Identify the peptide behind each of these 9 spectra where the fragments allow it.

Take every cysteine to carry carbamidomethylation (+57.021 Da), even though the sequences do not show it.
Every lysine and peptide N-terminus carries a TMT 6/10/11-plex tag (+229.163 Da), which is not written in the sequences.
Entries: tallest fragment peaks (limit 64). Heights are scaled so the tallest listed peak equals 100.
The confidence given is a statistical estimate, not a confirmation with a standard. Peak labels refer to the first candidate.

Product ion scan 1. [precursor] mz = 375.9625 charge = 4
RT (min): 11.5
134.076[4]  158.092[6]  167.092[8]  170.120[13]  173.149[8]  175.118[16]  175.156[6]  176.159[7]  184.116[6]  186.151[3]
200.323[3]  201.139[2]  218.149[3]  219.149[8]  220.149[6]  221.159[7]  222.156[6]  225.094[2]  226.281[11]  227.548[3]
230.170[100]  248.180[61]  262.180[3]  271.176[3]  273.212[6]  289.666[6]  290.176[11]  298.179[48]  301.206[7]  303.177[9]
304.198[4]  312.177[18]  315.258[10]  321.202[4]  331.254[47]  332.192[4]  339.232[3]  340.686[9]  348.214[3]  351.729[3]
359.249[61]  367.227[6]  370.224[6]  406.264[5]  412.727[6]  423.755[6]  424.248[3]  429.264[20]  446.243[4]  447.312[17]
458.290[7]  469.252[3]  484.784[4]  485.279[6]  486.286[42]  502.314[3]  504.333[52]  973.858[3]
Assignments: -
Hits: not identified

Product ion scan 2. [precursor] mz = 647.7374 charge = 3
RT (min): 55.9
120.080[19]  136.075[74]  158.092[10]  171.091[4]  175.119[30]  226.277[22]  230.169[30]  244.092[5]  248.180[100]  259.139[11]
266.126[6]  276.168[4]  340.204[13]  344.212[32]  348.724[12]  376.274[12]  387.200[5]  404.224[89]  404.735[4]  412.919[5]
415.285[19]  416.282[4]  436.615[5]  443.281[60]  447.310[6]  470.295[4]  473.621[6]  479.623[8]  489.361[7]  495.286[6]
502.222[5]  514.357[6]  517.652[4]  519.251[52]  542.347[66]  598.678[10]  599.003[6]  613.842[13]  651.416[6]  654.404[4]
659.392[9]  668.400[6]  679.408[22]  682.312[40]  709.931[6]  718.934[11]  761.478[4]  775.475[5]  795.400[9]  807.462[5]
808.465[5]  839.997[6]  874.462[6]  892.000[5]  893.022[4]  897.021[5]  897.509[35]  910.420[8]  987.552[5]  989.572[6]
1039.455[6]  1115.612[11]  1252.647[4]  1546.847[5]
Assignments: -
Hits: none found

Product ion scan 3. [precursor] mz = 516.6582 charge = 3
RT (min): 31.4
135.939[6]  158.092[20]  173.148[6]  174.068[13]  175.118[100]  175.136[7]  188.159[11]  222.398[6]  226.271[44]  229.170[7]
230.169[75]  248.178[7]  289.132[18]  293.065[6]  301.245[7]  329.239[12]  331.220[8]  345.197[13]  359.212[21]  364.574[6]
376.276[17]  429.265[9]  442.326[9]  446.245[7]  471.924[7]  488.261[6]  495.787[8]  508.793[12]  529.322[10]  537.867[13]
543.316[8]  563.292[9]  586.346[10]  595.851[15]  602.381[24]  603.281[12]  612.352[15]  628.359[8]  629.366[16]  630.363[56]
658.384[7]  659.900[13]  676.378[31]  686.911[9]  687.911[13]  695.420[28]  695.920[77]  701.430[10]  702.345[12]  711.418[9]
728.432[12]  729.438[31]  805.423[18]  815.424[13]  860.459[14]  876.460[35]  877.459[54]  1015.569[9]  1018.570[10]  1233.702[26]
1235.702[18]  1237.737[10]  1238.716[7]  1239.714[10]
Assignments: cleaved tag at 230.169, y6(2+) at 602.381, y1 at 376.276, b1 at 345.197, y5(2+) at 537.867, b5 at 815.424, b4 at 702.345, b3 at 603.281, a2 at 446.245
Hits: {"DEEVLKK": 0.85}
Explained intensity: 16%

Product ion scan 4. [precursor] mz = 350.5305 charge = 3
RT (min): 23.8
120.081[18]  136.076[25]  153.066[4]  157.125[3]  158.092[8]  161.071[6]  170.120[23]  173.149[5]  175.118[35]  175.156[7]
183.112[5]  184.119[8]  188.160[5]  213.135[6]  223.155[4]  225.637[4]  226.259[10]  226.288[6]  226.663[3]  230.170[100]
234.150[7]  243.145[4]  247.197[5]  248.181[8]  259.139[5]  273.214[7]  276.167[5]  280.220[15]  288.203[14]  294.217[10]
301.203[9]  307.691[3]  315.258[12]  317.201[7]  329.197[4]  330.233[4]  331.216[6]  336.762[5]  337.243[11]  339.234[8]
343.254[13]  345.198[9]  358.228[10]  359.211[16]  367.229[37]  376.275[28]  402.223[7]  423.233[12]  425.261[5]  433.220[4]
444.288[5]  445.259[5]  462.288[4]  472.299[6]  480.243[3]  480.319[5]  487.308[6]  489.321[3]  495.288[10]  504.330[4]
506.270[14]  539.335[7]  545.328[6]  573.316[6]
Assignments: -
Hits: no reliable match

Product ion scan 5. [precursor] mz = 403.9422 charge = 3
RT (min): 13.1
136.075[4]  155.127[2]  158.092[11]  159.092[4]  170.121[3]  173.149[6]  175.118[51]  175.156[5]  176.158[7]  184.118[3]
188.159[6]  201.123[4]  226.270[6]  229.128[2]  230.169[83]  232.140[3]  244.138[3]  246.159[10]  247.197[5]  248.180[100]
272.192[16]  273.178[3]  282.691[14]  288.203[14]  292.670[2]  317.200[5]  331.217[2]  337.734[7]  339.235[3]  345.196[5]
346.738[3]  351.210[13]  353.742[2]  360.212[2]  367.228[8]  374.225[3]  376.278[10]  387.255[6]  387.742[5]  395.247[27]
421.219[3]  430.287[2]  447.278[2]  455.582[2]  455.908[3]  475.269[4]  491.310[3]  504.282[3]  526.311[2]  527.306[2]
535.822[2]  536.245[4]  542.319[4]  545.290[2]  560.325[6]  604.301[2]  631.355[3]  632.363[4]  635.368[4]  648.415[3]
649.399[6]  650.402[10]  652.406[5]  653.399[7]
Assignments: -
Hits: unassigned

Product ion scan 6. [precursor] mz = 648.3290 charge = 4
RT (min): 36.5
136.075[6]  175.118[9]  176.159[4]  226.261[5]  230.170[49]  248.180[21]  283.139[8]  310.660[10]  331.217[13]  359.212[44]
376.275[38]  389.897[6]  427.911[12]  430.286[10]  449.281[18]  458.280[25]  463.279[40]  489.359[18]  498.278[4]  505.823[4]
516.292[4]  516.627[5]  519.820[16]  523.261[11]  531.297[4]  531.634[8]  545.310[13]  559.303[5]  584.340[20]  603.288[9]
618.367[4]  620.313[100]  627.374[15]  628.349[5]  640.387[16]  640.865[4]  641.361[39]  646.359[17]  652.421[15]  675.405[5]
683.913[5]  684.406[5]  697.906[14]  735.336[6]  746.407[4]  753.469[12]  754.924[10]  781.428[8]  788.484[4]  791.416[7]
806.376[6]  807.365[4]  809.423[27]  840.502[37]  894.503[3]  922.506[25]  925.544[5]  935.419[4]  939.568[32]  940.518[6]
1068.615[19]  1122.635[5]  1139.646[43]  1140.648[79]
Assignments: -
Hits: unassigned

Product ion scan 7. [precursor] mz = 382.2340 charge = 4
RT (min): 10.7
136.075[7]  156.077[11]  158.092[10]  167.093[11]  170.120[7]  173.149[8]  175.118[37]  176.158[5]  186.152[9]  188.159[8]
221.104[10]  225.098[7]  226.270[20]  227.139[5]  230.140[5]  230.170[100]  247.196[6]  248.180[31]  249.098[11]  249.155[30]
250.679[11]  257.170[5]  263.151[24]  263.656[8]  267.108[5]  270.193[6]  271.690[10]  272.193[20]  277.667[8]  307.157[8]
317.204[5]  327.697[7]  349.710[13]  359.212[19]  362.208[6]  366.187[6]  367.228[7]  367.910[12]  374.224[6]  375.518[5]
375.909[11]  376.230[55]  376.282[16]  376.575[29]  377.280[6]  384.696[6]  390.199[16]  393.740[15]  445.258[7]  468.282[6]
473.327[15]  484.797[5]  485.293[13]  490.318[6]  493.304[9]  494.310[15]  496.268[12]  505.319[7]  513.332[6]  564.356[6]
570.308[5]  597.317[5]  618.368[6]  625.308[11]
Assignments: -
Hits: unknown

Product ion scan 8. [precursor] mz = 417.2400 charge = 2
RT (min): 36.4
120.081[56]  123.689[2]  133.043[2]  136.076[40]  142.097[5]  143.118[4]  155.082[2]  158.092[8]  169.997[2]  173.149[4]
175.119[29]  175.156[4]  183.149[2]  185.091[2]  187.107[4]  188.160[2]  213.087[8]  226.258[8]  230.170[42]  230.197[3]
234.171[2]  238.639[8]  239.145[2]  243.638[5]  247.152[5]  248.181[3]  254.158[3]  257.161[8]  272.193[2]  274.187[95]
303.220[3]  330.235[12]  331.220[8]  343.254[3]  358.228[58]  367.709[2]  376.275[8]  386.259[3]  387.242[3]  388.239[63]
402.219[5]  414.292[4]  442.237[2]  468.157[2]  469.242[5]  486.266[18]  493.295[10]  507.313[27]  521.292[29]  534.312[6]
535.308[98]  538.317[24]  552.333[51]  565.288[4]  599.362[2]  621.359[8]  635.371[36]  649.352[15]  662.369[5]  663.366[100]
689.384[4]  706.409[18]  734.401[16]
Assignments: -
Hits: not identified

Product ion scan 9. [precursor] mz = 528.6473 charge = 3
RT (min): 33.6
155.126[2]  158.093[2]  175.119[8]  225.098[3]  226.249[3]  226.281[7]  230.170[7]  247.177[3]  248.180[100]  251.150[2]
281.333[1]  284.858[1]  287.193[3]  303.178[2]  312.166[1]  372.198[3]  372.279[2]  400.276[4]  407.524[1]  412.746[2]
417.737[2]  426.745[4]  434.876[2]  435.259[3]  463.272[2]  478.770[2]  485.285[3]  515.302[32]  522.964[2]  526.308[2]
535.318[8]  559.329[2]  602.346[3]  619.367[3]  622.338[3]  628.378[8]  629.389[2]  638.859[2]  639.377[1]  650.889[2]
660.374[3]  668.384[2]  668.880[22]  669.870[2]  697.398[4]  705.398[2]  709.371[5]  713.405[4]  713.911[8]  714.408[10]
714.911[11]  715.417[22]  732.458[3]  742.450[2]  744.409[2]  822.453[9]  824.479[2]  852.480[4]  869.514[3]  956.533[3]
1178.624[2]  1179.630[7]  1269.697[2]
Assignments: -
Hits: unknown

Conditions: The origin of the sample is Homo sapiens. Experimental condition: strain: SaOS-2; material: osteosarcoma cells; tmt mix: MST4 overexpression and empty vector control, three replicates each. Digestion: trypsin. Data were collected with HCD fragmentation on Orbitrap Fusion.